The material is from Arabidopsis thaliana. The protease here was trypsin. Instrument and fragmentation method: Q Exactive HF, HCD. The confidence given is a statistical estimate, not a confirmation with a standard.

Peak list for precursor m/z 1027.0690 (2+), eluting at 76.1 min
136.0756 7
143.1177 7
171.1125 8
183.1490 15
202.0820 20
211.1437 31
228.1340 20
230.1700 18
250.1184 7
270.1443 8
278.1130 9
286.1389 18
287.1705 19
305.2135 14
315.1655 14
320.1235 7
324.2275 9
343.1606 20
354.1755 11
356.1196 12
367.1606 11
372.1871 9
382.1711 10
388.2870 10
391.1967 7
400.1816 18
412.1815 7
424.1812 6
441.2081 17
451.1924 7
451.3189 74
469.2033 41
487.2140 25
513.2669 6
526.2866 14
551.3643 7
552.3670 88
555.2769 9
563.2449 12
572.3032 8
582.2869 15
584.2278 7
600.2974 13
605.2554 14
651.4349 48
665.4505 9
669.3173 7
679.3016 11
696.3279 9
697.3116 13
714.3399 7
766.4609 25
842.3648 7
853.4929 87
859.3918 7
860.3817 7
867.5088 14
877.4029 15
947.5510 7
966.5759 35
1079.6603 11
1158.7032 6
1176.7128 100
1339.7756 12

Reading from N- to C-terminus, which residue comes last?
It is lysine (K).

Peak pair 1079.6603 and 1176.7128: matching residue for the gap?
The residue matching the gap of 97.0525 is proline (P), residue mass 97.0528.

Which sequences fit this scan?
SGGLGDLNYPLISDVTK(+304.21)
ID confidence: very likely

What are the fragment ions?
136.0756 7 Imm-Y
143.1177 7 int GL-CO
171.1125 8 int GL
183.1490 15 int PL-CO
202.0820 20 b3+
211.1437 31 int PL
228.1340 20 int LN
230.1700 18 unknown
250.1184 7 int NY-CO
270.1443 8 unknown
278.1130 9 int NY
286.1389 18 int LGD
287.1705 19 a4+
305.2135 14 intact tag
315.1655 14 b4+
320.1235 7 unknown
324.2275 9 int PLI
343.1606 20 int DLN
354.1755 11 b5-H2O+
356.1196 12 unknown
367.1606 11 unknown
372.1871 9 b5+
382.1711 10 unknown
388.2870 10 unknown
391.1967 7 int LNY
400.1816 18 int GDLN
412.1815 7 unknown
424.1812 6 unknown
441.2081 17 unknown
451.1924 7 unknown
451.3189 74 y1+
469.2033 41 b6-H2O+
487.2140 25 b6+
513.2669 6 unknown
526.2866 14 int PLISD
551.3643 7 unknown
552.3670 88 y2+
555.2769 9 unknown
563.2449 12 unknown
572.3032 8 a7+
582.2869 15 b7-H2O+
584.2278 7 unknown
600.2974 13 b7+
605.2554 14 unknown
651.4349 48 y3+
665.4505 9 unknown
669.3173 7 unknown
679.3016 11 unknown
696.3279 9 b8-H2O+
697.3116 13 b8-NH3+
714.3399 7 b8+
766.4609 25 y4+
842.3648 7 unknown
853.4929 87 y5+
859.3918 7 b9-H2O+
860.3817 7 b9-NH3+
867.5088 14 unknown
877.4029 15 b9+
947.5510 7 unknown
966.5759 35 y6+
1079.6603 11 y7+
1158.7032 6 y8-H2O+
1176.7128 100 y8+
1339.7756 12 y9+